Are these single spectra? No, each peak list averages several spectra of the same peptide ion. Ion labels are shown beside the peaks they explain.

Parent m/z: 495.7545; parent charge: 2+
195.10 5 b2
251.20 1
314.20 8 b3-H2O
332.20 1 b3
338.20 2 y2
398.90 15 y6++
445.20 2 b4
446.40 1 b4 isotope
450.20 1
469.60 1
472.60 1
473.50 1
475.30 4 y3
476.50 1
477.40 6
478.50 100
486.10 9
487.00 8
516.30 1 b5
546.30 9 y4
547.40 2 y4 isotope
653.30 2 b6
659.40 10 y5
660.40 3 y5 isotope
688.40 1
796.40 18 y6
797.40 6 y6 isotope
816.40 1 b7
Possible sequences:
1. GHHLAHYR (high, 99%)
PTMs: none | Formula: C44H63N17O10 | Bond coverage: 6 of 7 | Species: Rattus norvegicus

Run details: organism=Rattus norvegicus. The spectra were recorded with CID fragmentation. Low-resolution MS/MS; allow 0.5 m/z on fragment masses.